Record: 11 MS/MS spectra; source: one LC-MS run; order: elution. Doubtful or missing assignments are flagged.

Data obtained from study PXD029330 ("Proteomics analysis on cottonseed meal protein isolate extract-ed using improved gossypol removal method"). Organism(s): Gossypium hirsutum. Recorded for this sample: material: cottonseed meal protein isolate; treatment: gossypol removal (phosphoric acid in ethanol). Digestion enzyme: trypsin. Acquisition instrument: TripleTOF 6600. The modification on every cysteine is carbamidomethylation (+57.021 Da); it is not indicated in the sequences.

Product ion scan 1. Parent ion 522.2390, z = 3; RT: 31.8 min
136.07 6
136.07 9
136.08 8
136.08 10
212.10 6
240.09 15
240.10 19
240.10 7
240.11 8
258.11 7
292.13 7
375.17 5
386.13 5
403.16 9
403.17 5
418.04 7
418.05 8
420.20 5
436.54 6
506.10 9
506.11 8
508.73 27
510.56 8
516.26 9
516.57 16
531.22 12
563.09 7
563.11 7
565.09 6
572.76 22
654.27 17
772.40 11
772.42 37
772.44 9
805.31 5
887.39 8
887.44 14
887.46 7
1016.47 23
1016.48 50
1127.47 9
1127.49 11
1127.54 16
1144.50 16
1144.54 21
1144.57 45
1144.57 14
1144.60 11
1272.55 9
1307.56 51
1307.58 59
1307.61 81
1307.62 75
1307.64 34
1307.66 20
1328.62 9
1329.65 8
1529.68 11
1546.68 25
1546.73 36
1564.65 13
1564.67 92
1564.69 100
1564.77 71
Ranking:
* EQYQEDPWKGER (0.90)
Ions assigned:
- 136.08: Imm-Y
- 240.10: b2-H2O
- 258.11: b2
- 403.16: b3-H2O
- 436.54: y10^3
- 516.57: precursor-NH3^3
- 531.22: b4-H2O
- 572.76: y9^2
- 772.42: y6
- 887.44: y7
- 1016.48: y8
- 1127.49: y9-NH3
- 1144.54: y9
- 1307.61: y10

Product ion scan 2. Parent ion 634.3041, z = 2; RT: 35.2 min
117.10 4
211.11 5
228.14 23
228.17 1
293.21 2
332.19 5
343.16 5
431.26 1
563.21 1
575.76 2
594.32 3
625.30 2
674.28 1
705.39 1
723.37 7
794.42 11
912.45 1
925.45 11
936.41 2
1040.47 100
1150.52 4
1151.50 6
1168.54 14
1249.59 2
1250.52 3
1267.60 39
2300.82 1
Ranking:
* VQDMAEYVGQK (0.99)
Ions assigned:
- 211.11: b2-NH3
- 228.14: b2
- 332.19: y3
- 343.16: b3
- 431.26: y4
- 575.76: y10-H2O^2
- 594.32: y5
- 625.30: precursor-H2O^2
- 674.28: b6
- 723.37: y6
- 794.42: y7
- 925.45: y8
- 936.41: b8
- 1040.47: y9
- 1150.52: y10-H2O
- 1151.50: y10-NH3
- 1168.54: y10
- 1267.60: precursor

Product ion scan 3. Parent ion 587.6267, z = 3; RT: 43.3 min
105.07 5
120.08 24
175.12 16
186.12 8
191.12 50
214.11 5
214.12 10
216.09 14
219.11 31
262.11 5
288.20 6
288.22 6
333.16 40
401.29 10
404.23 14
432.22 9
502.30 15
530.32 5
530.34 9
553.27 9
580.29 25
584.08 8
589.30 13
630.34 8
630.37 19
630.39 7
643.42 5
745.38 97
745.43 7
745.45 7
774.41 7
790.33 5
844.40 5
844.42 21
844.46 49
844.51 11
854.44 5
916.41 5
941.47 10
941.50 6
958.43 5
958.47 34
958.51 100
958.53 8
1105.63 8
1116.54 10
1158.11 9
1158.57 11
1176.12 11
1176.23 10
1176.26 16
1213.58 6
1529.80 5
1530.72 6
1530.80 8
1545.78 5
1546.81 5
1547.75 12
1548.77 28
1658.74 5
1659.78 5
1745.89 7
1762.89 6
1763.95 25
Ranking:
* SQEEKDAQDSLEILR (0.90)
Ions assigned:
- 175.12: y1
- 216.09: b2
- 288.20: y2
- 401.29: y3
- 530.34: y4
- 580.29: y10^2
- 643.42: y5
- 916.41: b8
- 1545.78: y13

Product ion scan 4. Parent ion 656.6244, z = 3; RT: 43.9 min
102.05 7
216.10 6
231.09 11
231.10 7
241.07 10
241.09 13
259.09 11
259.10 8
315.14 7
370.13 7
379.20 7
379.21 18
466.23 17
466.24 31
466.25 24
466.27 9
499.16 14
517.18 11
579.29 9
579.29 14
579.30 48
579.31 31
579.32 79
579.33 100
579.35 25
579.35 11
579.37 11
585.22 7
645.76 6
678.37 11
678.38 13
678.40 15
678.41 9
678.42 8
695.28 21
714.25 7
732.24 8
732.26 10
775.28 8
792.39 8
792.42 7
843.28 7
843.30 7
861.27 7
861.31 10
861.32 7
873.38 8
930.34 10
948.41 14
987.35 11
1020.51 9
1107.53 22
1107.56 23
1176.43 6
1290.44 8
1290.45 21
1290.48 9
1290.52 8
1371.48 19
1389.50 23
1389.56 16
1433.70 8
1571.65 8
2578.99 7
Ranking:
* EEEESQESGGNNVLSGFR (0.99)
Ions assigned:
- 102.05: a1
- 231.09: a2
- 241.09: b2-H2O
- 259.09: b2
- 370.13: b3-H2O
- 379.21: y3
- 466.24: y4
- 499.16: b4-H2O
- 517.18: b4
- 579.32: y5
- 678.40: y6
- 714.25: b6-H2O
- 732.26: b6
- 792.42: y7
- 843.30: b7-H2O
- 861.31: b7
- 930.34: b8-H2O
- 987.35: b9-H2O
- 1020.51: y10
- 1107.56: y11
- 1176.43: b11
- 1290.48: b12
- 1389.56: b13
- 1433.70: y14-H2O
- 1571.65: b15-H2O

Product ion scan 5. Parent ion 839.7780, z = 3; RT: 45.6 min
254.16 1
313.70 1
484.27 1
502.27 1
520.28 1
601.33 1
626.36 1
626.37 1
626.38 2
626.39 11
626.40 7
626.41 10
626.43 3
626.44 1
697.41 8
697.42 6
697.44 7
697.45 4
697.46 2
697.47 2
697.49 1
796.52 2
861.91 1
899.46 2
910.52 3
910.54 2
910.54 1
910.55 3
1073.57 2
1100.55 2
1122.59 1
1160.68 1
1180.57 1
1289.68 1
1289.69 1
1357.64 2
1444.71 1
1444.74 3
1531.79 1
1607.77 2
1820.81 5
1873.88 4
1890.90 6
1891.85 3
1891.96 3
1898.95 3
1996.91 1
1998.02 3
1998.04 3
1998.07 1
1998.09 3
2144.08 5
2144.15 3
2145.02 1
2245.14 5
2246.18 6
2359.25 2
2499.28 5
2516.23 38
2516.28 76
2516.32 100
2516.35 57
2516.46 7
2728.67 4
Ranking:
* GTITFVTHENKESYNVAPGVVVR (0.90)
Ions assigned:
- 313.70: y6^2
- 502.27: b5-H2O
- 520.28: b5
- 601.33: b6-H2O
- 626.40: y6
- 697.44: y7
- 796.52: y8
- 899.46: y16^2
- 910.54: y9
- 1100.55: b10
- 1122.59: b21^2
- 1289.69: y12
- 1444.71: b13
- 1531.79: y14
- 1607.77: b14
- 1873.88: b17-H2O
- 1898.95: y17
- 1998.04: y18
- 2145.02: b20
- 2246.18: y20
- 2359.25: y21

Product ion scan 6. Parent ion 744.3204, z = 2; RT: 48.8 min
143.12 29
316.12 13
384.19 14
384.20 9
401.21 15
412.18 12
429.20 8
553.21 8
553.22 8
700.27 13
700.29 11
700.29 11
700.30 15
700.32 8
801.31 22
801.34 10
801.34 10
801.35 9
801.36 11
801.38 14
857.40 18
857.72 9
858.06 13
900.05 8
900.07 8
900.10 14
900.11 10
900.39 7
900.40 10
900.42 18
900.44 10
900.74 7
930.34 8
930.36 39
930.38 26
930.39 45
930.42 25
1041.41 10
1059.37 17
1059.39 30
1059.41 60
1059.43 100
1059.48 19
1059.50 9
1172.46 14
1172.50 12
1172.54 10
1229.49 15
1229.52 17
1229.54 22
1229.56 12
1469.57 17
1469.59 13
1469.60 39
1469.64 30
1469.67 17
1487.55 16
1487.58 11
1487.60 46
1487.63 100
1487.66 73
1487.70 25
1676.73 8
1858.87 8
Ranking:
* SGNGLEETFCSMR (0.99)
Ions assigned:
- 316.12: b4
- 401.21: a5
- 412.18: b5-NH3
- 429.20: b5
- 553.22: y4
- 700.29: y5
- 801.34: y6
- 930.38: y7
- 1041.41: y8-H2O
- 1059.43: y8
- 1172.50: y9
- 1229.52: y10
- 1487.63: precursor

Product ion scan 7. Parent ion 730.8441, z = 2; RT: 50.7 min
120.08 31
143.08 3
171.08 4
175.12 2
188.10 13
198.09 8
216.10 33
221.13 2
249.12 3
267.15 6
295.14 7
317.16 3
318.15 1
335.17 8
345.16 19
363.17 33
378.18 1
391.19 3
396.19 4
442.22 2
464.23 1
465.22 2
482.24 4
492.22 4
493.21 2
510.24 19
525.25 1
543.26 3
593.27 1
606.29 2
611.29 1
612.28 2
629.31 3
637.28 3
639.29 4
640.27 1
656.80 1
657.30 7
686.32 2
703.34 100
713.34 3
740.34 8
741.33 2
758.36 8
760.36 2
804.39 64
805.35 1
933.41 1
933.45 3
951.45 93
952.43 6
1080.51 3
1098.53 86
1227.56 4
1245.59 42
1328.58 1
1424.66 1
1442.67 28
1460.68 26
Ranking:
* NTFFFTPSQSER (0.99)
Ions assigned:
- 120.08: Imm-F
- 175.12: y1
- 188.10: a2
- 198.09: b2-H2O
- 216.10: b2
- 221.13: int. TF-CO
- 249.12: int. TF
- 267.15: int. FF-CO
- 295.14: int. FF
- 335.17: a3
- 345.16: b3-H2O
- 363.17: b3
- 378.18: int. TFF-H2O
- 391.19: y3
- 396.19: int. TFF
- 482.24: a4
- 492.22: b4-H2O
- 493.21: b4-NH3
- 510.24: b4
- 543.26: int. TFFF
- 606.29: y5
- 629.31: a5
- 639.29: b5-H2O
- 657.30: b5
- 686.32: y6-NH3
- 703.34: y6
- 740.34: b6-H2O
- 741.33: b6-NH3
- 758.36: b6
- 804.39: y7
- 933.45: y8-H2O
- 951.45: y8
- 1080.51: y9-H2O
- 1098.53: y9
- 1245.59: y10
- 1460.68: precursor

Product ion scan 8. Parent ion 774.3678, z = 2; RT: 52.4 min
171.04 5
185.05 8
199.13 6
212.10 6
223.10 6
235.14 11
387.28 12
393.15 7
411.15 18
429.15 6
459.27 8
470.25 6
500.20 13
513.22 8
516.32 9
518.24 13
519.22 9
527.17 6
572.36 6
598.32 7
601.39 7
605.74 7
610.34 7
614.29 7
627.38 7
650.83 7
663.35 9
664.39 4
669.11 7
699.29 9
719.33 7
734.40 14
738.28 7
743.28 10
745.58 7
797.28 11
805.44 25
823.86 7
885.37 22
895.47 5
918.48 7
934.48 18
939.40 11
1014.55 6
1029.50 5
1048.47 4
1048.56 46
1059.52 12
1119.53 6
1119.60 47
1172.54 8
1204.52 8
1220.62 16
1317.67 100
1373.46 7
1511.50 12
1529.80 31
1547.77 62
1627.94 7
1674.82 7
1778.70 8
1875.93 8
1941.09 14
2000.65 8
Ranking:
* DDPTANEAAFELVR (0.99)
Ions assigned:
- 411.15: b4-H2O
- 500.20: b5
- 516.32: y4
- 650.83: y12-NH3^2
- 743.28: b7
- 797.28: b8-NH3
- 885.37: b9
- 934.48: y8
- 1048.56: y9
- 1119.60: y10
- 1220.62: y11
- 1317.67: y12

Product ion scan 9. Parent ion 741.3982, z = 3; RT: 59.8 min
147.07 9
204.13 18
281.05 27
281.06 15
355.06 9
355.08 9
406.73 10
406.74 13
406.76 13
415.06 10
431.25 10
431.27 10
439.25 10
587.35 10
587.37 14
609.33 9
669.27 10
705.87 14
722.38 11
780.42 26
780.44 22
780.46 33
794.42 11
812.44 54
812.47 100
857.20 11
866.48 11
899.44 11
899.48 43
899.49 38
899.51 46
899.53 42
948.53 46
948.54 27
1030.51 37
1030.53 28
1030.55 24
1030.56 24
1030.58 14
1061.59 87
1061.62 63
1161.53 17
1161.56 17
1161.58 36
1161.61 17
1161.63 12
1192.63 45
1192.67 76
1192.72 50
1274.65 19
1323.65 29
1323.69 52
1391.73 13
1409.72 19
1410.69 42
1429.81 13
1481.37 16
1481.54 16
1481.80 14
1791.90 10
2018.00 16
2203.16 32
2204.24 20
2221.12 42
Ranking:
* GDRLPLGAPALMMSPQGVNLGK (0.90)
Ions assigned:
- 204.13: y2
- 406.73: y8^2
- 431.27: y4
- 439.25: b9^2
- 587.35: y6
- 705.87: b14^2
- 780.44: b8
- 812.47: y8
- 899.49: y9
- 948.53: b10
- 1030.53: y10
- 1061.62: b11
- 1161.58: y11
- 1192.67: b12
- 1274.65: y12
- 1323.69: b13
- 1791.90: b18

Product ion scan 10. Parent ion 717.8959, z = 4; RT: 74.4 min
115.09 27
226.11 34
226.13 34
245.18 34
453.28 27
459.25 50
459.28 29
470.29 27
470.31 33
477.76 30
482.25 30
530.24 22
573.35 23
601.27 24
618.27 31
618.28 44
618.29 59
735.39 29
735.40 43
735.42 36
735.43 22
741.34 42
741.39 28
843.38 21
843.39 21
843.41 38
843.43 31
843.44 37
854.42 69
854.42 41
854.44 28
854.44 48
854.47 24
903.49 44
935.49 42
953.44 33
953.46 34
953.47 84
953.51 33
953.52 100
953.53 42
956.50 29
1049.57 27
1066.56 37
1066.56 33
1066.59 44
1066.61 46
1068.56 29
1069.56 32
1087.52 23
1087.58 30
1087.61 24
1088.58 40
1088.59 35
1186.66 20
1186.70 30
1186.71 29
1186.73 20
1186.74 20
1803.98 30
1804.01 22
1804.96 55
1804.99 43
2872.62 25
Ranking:
* QTIEPNGLVLPSFTNAPQLLYIVQGR (0.60)
Ions assigned:
- 735.42: y6
- 935.49: b9-NH3
- 1186.70: y10
- 1803.98: y16
- 1804.99: y16 M+1

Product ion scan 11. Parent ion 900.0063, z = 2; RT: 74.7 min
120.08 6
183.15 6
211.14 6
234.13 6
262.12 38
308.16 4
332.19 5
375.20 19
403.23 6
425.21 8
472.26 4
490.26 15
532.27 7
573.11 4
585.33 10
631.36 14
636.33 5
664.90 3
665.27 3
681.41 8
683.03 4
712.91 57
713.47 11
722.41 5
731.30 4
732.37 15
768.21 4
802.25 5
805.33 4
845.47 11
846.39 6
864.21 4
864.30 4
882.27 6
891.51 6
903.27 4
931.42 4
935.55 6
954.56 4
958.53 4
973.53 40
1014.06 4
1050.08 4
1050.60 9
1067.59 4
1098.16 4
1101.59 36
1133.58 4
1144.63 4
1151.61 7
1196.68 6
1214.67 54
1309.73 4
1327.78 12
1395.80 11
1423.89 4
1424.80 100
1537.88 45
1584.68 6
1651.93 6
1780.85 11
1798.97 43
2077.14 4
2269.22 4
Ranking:
* FNLPILQRLELSAER (0.90)
Ions assigned:
- 120.08: Imm-F
- 234.13: a2
- 262.12: b2
- 375.20: b3
- 472.26: b4
- 585.33: b5
- 712.91: b12^2
- 891.51: precursor-NH3^2
- 973.53: y8
- 1101.59: y9
- 1196.68: y10-H2O
- 1214.67: y10
- 1309.73: y11-H2O
- 1327.78: y11
- 1424.80: b12
- 1537.88: y13
- 1651.93: y14